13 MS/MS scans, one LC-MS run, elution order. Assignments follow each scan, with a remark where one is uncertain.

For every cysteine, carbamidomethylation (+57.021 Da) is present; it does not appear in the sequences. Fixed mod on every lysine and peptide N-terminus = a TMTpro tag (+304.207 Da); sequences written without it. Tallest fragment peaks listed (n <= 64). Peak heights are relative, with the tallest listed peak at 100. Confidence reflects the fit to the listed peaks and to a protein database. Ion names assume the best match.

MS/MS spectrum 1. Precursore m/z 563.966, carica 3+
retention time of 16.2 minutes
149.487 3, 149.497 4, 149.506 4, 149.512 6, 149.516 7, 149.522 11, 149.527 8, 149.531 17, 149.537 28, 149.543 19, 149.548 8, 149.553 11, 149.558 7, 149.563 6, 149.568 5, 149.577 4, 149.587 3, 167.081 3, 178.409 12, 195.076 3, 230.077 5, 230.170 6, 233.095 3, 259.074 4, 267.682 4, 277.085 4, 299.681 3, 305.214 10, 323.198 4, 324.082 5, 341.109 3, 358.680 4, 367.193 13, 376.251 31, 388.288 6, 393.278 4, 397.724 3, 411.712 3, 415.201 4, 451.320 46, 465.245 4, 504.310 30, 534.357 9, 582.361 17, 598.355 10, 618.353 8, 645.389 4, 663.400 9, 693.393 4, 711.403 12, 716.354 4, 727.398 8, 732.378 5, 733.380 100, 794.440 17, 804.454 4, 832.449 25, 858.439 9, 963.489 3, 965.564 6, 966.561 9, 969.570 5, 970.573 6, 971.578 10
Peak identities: y1 = 451.320, y2 = 582.361, y3 = 711.403, y4 = 858.439, b1 = 376.251, b2 = 504.310, b3 = 618.353, b4 = 733.380, b5 = 832.449, y3-18 = 693.393, y4-64 = 794.440, b4-17 = 716.354, a5 = 804.454, internal ND = 230.077, internal M[Oxidation]E-18 = 259.074, internal M[Oxidation]E = 277.085, intact tag = 305.214
Top candidate: AQNDVM[Oxidation]EMK
Estimated confidence: moderate
Competing matches: AQNDVMEM[Oxidation]K [very weak]
Localization is not certain.

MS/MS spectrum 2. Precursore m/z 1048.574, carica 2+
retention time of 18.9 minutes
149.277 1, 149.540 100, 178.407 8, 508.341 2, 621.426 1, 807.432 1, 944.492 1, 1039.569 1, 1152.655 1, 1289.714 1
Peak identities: y2 = 508.341, y3 = 621.426, y8 = 1152.655, y9 = 1289.714, b4 = 807.432, b5 = 944.492, parent-18(2+) = 1039.569
Top candidate: WTSQHSNTQTLGK
Estimated confidence: strong

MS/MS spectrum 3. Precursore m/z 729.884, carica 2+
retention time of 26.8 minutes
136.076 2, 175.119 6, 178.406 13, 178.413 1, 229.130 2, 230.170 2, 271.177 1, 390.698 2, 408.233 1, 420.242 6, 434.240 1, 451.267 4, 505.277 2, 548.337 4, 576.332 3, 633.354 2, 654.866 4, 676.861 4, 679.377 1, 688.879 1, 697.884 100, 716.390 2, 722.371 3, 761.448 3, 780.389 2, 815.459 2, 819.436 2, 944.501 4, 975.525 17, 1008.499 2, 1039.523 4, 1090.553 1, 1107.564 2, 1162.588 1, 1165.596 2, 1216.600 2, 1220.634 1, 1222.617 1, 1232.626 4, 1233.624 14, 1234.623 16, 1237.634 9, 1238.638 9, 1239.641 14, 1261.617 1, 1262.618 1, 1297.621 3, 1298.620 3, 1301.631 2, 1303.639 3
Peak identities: y1 = 175.119, y3 = 451.267, y5 = 679.377, y9 = 1039.523, b1 = 420.242, b3 = 576.332, b4 = 633.354, b5 = 780.389, b7 = 1008.499, y2-17 = 271.177, y3-17 = 434.240, y7-64 = 819.436, y9-64 = 975.525, b5-64 = 716.390, b6-64 = 815.459, b7-64 = 944.501, b8-64 = 1107.564, a3 = 548.337, parent-64(2+) = 697.884, immonium Y = 136.076
Top candidate: DGVGM[Oxidation]VEYLR
Estimated confidence: strong

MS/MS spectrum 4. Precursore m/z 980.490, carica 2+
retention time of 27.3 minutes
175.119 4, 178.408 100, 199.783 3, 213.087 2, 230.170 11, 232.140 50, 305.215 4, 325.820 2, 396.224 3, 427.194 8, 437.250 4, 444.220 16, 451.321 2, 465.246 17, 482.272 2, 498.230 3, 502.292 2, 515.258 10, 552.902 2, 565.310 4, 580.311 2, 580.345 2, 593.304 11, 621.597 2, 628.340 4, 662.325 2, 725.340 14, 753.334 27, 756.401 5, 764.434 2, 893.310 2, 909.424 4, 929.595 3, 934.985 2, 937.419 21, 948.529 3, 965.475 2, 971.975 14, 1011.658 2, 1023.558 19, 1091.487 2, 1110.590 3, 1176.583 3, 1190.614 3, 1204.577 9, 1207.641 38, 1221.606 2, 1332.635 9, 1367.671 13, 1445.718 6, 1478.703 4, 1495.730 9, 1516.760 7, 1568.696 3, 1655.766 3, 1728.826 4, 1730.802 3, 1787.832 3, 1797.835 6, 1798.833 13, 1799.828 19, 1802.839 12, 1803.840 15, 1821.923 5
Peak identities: y1 = 175.119, y2 = 232.140, y4 = 444.220, y5 = 515.258, y6 = 628.340, y7 = 756.401, y10 = 1023.558, y11 = 1110.590, y12 = 1207.641, y13 = 1367.671, y14 = 1495.730, b1 = 465.246, b2 = 593.304, b3 = 753.334, b5 = 937.419, b7 = 1091.487, b8 = 1204.577, b9 = 1332.635, b10 = 1445.718, b11 = 1516.760, b13 = 1728.826, y4-17 = 427.194, y5-17 = 498.230, y12-17 = 1190.614, y14-17 = 1478.703, a1 = 437.250, a2 = 565.310, a3 = 725.340, a5 = 909.424, a8 = 1176.583, parent-17(2+) = 971.975, internal PD = 213.087, internal PGLQ = 396.224, internal PSPGLQ = 580.311, internal PGLQLA = 580.345, intact tag = 305.215
Top candidate: CQCPSPGLQLAPDGR
Estimated confidence: very strong

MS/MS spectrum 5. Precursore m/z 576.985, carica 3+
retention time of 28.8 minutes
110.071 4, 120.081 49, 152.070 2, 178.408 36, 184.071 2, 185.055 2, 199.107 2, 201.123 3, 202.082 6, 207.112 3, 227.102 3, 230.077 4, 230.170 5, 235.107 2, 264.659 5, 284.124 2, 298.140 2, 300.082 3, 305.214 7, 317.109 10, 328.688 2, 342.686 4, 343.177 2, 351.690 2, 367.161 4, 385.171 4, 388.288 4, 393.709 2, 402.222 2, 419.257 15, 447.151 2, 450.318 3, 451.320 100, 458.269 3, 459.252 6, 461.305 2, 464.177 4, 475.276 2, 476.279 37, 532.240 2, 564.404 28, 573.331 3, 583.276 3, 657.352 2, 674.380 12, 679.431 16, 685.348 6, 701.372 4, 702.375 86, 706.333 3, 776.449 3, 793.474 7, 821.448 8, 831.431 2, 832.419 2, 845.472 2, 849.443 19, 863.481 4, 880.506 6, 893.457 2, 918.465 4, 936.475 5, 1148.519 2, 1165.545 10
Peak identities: y1 = 451.320, y2 = 564.404, y3 = 679.431, y4 = 793.474, y5 = 880.506, b1 = 419.257, b2 = 476.279, b3 = 573.331, b4 = 702.375, b5 = 849.443, b6 = 936.475, b8 = 1165.545, y4-17 = 776.449, y5-17 = 863.481, b2-18 = 458.269, b2-17 = 459.252, b4-17 = 685.348, b5-18 = 831.431, b5-17 = 832.419, b6-18 = 918.465, b8-17 = 1148.519, a4 = 674.380, a5 = 821.448, internal SN-18 = 184.071, internal PE-28 = 199.107, internal SN = 202.082, internal FS-28 = 207.112, internal PE = 227.102, internal ND = 230.077, internal FS = 235.107, internal GPE = 284.124, internal SND = 317.109, internal FSND = 464.177, immonium F = 120.081, intact tag = 305.214
Top candidate: NGPEFSNDIK
Estimated confidence: very strong

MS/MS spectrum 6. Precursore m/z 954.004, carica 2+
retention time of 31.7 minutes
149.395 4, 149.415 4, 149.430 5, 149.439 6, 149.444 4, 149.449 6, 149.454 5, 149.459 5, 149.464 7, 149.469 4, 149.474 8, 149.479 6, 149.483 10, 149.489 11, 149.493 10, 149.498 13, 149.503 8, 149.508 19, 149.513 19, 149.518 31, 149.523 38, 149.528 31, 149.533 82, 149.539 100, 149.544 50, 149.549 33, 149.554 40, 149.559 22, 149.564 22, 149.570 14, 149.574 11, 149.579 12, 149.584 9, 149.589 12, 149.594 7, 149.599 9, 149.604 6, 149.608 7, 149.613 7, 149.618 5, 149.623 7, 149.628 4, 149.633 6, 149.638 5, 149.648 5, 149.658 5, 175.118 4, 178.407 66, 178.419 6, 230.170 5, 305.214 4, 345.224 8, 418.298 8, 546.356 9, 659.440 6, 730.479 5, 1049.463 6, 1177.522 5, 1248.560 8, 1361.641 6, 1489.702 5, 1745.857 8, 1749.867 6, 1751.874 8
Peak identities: y1 = 175.118, y3 = 345.224, y9 = 1049.463, y10 = 1177.522, y11 = 1248.560, y12 = 1361.641, y13 = 1489.702, b1 = 418.298, b2 = 546.356, b3 = 659.440, b4 = 730.479, intact tag = 305.214
Top candidate: LQLAQTEACQDVAR
Estimated confidence: strong

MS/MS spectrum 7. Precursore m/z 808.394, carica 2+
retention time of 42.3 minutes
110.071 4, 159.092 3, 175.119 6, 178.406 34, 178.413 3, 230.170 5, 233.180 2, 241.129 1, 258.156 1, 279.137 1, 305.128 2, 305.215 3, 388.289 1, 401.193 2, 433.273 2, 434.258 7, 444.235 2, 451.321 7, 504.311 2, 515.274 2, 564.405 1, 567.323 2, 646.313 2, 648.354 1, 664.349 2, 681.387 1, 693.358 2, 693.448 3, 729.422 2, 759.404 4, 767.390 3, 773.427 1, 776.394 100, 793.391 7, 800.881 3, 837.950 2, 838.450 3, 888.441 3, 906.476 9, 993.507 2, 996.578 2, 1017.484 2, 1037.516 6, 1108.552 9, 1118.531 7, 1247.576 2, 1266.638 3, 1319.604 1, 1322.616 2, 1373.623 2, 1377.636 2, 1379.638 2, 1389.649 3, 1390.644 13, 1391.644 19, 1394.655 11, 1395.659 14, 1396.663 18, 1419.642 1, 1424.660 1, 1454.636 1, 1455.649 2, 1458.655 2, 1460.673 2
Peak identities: y1 = 175.119, b1 = 434.258, b3 = 664.349, b4 = 793.391, b5 = 906.476, b6 = 1037.516, b7 = 1108.552, y2-64 = 258.156, y2-17 = 305.128, y3-64 = 444.235, y4-64 = 515.274, y5-64 = 646.313, y7-64 = 888.441, y8-64 = 1017.484, y9-64 = 1118.531, parent-64(2+) = 776.394, immonium W = 159.092, intact tag = 305.215
Top candidate: ETEELMAWM[Oxidation]R
Estimated confidence: strong

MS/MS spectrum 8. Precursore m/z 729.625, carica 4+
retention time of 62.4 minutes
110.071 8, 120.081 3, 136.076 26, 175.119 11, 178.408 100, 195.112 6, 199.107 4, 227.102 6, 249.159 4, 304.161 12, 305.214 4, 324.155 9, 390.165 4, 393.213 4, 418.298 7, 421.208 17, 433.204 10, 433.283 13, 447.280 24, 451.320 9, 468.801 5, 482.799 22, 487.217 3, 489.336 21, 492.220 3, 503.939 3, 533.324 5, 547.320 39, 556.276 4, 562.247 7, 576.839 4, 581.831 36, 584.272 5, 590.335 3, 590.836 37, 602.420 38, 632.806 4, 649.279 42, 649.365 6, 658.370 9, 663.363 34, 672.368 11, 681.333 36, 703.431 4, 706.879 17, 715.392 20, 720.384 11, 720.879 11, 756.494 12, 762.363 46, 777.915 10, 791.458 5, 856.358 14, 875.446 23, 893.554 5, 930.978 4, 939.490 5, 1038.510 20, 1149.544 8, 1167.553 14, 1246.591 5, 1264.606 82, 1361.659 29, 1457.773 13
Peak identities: y1 = 175.119, y2 = 304.161, y3 = 433.204, y4 = 562.247, y5 = 649.279, y6 = 762.363, y7 = 875.446, y8 = 1038.510, y9 = 1167.553, y10 = 1264.606, y10(2+) = 632.806, y11 = 1361.659, y11(2+) = 681.333, b1 = 418.298, b2 = 489.336, b3 = 602.420, b5 = 756.494, b6 = 893.554, b6(2+) = 447.280, b7(2+) = 482.799, b8(2+) = 547.320, b9(2+) = 590.836, b10(2+) = 672.368, b11 = 1457.773, b12(2+) = 777.915, b15(2+) = 939.490, y9-18 = 1149.544, y10-18 = 1246.591, b9-18(2+) = 581.831, b10-18(2+) = 663.363, b11-18(2+) = 720.384, b11-17(2+) = 720.879, b15-17(2+) = 930.978, internal PP = 195.112, internal PE-28 = 199.107, internal PE = 227.102, internal PPE = 324.155, internal PEY = 390.165, internal PPPE = 421.208, internal PPEY = 487.217, internal PGHAE = 492.220, internal PPPEY = 584.272, immonium H = 110.071, immonium Y = 136.076, intact tag = 305.214
Top candidate: LALPGHAESYNPPPEYLLSEEER
Estimated confidence: very strong

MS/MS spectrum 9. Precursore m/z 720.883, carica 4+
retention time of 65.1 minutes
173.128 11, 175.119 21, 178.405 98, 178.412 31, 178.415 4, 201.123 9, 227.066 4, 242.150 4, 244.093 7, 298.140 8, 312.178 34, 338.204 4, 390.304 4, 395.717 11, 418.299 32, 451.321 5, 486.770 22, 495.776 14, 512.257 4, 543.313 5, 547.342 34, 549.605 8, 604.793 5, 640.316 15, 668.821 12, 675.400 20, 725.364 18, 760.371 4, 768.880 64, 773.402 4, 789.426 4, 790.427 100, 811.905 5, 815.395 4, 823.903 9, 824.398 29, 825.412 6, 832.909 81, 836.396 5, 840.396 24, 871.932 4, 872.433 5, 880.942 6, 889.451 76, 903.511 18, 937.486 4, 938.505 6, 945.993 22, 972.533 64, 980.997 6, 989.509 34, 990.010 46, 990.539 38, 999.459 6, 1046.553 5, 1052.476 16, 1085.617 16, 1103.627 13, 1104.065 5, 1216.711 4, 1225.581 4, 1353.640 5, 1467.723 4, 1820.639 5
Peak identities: y1 = 175.119, y2 = 312.178, y4 = 512.257, y6 = 640.316, y8 = 840.396, y10 = 1052.476, y11(2+) = 604.793, y12(2+) = 668.821, y13(2+) = 725.364, y14(2+) = 768.880, y15(2+) = 832.909, y16(2+) = 889.451, y17(2+) = 945.993, y18(2+) = 989.509, b1 = 418.299, b2 = 547.342, b3 = 675.400, b4 = 790.427, b5 = 903.511, b6 = 990.539, b7 = 1103.627, b8 = 1216.711, y14-17(2+) = 760.371, y15-18(2+) = 823.903, y15-17(2+) = 824.398, y16-17(2+) = 880.942, y17-17(2+) = 937.486, y18-17(2+) = 980.997, b4-17 = 773.402, b6-18 = 972.533, b7-18 = 1085.617, a1 = 390.304, internal LS-28 = 173.128, internal LS = 201.123, internal IQ = 242.150, internal QD = 244.093, y18(2+) 13C = 990.010
Top candidate: LEQDLSIIQSIQRPDAEGAAEHR
Estimated confidence: very strong

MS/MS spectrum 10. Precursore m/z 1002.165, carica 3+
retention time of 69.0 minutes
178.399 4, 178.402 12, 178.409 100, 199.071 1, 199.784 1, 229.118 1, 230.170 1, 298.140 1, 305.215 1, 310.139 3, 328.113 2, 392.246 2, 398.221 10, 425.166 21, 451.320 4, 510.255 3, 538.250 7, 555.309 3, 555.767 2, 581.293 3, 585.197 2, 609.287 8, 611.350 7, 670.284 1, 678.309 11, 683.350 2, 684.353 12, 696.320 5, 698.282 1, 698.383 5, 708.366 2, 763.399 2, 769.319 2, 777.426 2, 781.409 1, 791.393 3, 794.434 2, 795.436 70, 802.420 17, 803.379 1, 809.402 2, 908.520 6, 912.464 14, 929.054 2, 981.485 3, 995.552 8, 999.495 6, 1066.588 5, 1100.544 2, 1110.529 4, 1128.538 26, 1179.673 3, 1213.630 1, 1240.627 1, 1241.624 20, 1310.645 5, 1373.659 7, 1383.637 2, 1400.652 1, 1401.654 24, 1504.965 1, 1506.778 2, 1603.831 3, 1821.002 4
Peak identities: y1 = 451.320, y2 = 611.350, y3 = 698.383, y4 = 795.436, y4(2+) = 398.221, y5 = 908.520, y6 = 995.552, y7 = 1066.588, y8 = 1179.673, y11 = 1506.778, y12 = 1603.831, y12(2+) = 802.420, b1 = 392.246, b2 = 555.309, b3 = 684.353, b5 = 912.464, b6 = 999.495, b7 = 1128.538, b8 = 1241.624, b9 = 1401.654, y4-18 = 777.426, b6-18 = 981.485, b7-18 = 1110.529, b9-18 = 1383.637, a7 = 1100.544, a8 = 1213.630, a9 = 1373.659, internal ID = 229.118, internal PPD = 310.139, internal PDD = 328.113, internal PPDD = 425.166, internal PPDDL = 538.250, internal PPDDLA = 609.287, intact tag = 305.215
Top candidate: SYEIDSEICPPDDLASLPSCK
Estimated confidence: very strong

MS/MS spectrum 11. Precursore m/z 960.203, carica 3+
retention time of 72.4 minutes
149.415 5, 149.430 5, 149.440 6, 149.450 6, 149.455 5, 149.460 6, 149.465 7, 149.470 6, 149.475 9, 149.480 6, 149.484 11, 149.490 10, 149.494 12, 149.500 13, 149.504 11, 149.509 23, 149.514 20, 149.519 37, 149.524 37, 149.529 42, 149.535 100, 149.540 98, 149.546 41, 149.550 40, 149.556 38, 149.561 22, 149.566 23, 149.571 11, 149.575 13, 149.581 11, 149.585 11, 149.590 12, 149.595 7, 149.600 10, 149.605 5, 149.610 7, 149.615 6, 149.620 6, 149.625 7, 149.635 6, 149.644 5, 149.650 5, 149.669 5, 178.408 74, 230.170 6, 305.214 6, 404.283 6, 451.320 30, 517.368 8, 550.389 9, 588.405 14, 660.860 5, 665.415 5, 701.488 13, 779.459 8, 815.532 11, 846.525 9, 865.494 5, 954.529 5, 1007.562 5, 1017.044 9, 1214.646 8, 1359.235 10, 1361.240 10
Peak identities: y1 = 451.320, y5 = 865.494, y16(2+) = 1017.044, b5 = 846.525, b16(2+) = 1007.562, b20(2+) = 1214.646, parent-17(3+) = 954.529, intact tag = 305.214
Top candidate: SILLDMATRPAGQNLQGIEDK
Estimated confidence: weak

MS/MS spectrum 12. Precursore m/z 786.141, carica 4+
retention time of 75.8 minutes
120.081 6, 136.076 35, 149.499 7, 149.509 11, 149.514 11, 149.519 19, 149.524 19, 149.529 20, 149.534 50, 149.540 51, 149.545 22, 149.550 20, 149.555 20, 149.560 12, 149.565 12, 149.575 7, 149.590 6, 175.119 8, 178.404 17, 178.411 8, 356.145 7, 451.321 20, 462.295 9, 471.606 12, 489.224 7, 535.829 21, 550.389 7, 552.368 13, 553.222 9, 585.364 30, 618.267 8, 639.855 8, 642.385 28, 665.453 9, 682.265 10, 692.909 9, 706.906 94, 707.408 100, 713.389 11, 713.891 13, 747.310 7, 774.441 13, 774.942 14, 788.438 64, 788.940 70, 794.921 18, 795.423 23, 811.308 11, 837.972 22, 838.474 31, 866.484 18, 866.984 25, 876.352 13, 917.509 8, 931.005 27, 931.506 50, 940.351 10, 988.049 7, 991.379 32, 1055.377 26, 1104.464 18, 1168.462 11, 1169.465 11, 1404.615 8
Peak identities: y1 = 175.119, y4 = 553.222, y5 = 682.265, y6 = 811.308, y7 = 940.351, y8 = 1055.377, y9 = 1168.462, b3(2+) = 462.295, b4(2+) = 535.829, b5(2+) = 585.364, b6(2+) = 642.385, b7(2+) = 706.906, b8(2+) = 788.438, b9(2+) = 837.972, b10(2+) = 866.484, b11(2+) = 931.005, y4-64 = 489.224, y5-64 = 618.267, y6-64 = 747.310, y7-64 = 876.352, y8-64 = 991.379, y9-64 = 1104.464, immonium F = 120.081, immonium Y = 136.076, b7(2+) 13C = 707.408, b8(2+) 13C = 788.940, b9(2+) 13C = 838.474, b10(2+) 13C = 866.984, b11(2+) 13C = 931.506, y9 13C = 1169.465
Top candidate: KGEFVNEYVGELIDEEECM[Oxidation]AR
Estimated confidence: very strong

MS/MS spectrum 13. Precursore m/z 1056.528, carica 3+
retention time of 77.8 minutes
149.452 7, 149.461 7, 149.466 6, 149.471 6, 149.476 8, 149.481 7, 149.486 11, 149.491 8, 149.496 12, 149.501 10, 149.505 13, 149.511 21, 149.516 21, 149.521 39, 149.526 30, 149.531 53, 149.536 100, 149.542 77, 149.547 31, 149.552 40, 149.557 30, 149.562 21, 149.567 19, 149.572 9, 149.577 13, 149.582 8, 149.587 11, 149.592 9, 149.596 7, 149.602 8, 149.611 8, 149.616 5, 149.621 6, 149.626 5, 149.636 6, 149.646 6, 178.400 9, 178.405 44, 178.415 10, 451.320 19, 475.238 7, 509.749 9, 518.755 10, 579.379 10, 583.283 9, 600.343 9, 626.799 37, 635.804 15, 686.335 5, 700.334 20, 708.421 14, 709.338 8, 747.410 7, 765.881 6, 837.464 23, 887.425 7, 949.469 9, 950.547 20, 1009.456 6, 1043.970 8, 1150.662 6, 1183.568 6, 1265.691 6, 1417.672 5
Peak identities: y1 = 451.320, y2 = 579.379, y3 = 708.421, y4 = 837.464, y5 = 950.547, y7 = 1150.662, y8 = 1265.691, b3 = 600.343, b4 = 747.410, b6 = 949.469, b6(2+) = 475.238, b7(2+) = 518.755, b8 = 1183.568, b9(2+) = 635.804, b10 = 1417.672, b10(2+) = 709.338, b11(2+) = 765.881, b13(2+) = 887.425, b15(2+) = 1009.456, b7-18(2+) = 509.749, b8-18(2+) = 583.283, b9-18(2+) = 626.799, b10-18(2+) = 700.334, b16-18(2+) = 1043.970
Top candidate: GTHFSDSFSFINEEDSLLEEQK
Estimated confidence: very strong

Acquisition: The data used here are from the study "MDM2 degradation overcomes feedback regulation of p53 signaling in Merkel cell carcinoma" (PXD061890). Sample origin: Homo sapiens. The proteins were cleaved with trypsin. Note that the data were acquired on Orbitrap Fusion Lumos with HCD fragmentation.